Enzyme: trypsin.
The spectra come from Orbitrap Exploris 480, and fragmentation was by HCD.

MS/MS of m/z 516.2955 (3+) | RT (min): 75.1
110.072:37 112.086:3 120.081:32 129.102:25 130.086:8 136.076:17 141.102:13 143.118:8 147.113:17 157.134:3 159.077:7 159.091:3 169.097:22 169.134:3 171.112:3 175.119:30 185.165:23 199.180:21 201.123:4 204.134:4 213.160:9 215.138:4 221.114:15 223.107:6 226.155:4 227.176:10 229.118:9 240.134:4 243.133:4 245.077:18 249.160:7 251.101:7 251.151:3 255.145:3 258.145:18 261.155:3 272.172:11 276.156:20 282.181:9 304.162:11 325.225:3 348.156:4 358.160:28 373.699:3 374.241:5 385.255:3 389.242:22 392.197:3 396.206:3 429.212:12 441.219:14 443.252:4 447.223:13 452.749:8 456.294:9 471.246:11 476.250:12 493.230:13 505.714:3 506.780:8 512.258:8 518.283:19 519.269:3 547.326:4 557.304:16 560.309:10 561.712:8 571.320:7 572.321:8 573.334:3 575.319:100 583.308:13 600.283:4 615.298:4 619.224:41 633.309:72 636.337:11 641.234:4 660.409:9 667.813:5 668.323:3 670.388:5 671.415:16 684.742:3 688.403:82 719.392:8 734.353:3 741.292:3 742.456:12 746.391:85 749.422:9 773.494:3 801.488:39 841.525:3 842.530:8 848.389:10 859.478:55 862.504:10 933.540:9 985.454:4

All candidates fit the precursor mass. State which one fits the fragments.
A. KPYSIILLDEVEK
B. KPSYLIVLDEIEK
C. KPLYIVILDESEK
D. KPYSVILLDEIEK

Candidate D: KPYSVILLDEIEK.

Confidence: 0.99
Fragment assignments:
129.102: y1-H2O
130.086: y1-NH3
136.076: immonium Y
147.113: y1
185.165: internal VI-CO
199.180: internal IL-CO
201.123: internal LD-CO
213.160: internal VI
215.138: internal EI-CO
223.107: internal YS-CO
226.155: b2
227.176: internal IL
229.118: internal LD
243.133: internal EI
245.077: internal DE
251.101: internal YS
258.145: y2-H2O
276.156: y2
348.156: internal PYS
358.160: internal LDE
373.699: y6 2+
389.242: y3
447.223: internal PYSV
471.246: internal LLDE
476.250: b4
518.283: y4
547.326: a5
557.304: b5-H2O
560.309: internal PYSVI
575.319: b5
615.298: y5-H2O
633.309: y5
660.409: a6
670.388: b6-H2O
688.403: b6
746.391: y6
773.494: a7
801.488: b7
859.478: y7